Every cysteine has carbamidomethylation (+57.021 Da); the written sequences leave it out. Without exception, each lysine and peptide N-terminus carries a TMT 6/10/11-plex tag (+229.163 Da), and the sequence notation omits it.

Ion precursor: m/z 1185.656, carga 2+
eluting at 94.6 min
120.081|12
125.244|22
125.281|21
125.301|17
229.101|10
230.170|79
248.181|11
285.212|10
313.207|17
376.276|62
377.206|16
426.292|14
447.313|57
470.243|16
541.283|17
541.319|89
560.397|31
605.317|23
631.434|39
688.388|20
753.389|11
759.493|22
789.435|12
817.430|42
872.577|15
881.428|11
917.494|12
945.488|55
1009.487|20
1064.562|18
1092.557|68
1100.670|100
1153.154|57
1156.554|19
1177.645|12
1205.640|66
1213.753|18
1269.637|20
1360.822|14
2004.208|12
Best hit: M(+15.99)LDFEQFLPMLQAIAK at M+1 [90%]
Explained intensity: 85%
Bonds covered: 12 of 15
Order not shown by the fragments: L2-D3, F4-E5, P9-M10
Ions assigned:
- 120.081: immonium F
- 229.101: int. PM
- 230.170: tag ion
- 376.276: y1
- 377.206: b1
- 426.292: b2-CH4SO
- 447.313: y2
- 470.243: int. PMLQ
- 541.283: int. PMLQA
- 541.319: b3-CH4SO
- 560.397: y3
- 605.317: b3
- 631.434: y4
- 688.388: b4-CH4SO
- 759.493: y5
- 817.430: b5-CH4SO
- 872.577: y6
- 881.428: b5
- 945.488: b6-CH4SO
- 1009.487: b6
- 1092.557: b7-CH4SO
- 1100.670: y8
- 1153.154: precursor-CH4SO^2+
- 1156.554: b7
- 1205.640: b8-CH4SO
- 1213.753: y9
- 1269.637: b8
- 1360.822: y10

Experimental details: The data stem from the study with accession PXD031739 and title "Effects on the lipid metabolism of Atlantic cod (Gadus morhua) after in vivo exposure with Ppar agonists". The material is from Gadus morhua. Experimental condition: material: liver. The protease here was trypsin. Mass spectrometer: Q Exactive. Fragmentation method: HCD.